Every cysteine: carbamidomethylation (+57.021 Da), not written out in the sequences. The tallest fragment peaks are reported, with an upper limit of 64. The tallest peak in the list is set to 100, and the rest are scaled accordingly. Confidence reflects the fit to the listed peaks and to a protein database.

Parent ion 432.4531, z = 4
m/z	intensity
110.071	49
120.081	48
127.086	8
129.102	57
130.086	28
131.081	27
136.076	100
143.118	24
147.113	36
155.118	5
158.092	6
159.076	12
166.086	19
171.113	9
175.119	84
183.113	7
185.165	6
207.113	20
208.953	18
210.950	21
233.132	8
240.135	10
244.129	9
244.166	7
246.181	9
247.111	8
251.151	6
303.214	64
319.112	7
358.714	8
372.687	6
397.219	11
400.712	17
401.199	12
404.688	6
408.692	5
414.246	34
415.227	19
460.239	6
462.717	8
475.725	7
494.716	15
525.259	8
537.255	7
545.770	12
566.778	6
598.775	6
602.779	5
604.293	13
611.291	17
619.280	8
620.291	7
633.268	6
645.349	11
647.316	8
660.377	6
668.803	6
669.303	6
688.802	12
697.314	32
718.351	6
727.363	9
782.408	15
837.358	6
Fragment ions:
* 136.08 = imm(Y)
* 129.10 = y1-H2O
* 110.07 = imm(H)
* 147.11 = y1
* 697.31 = y12^2
* 130.09 = y1-NH3
* 143.12 = a2
* 611.29 = y10^2
* 782.41 = y6
* 688.80 = y12-NH3^2
* 545.77 = y9^2
* 645.35 = y5
* 171.11 = b2
* 537.26 = y9-NH3^2
* 669.30 = y11^2 M+1
* 668.80 = y11^2
* 460.24 = y7^2
* 602.78 = y10-NH3^2
Peptide call: VAYGDMGNHHNRPMK
Probability: 0.99
PTMs: none
Elemental formula: C72H111N25O21S2
Calculated mass: 1725.7828 Da
Precursor error: +0.3 ppm
Cleavages seen: 9 of 14
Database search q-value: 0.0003
Order not fixed by the main ion series: V1-A2, G7-N8, N11-M14

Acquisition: The protein sample was treated with trypsin for digestion. The peptide ions were fragmented by HCD; the mass spectrometer was Orbitrap Exploris 480.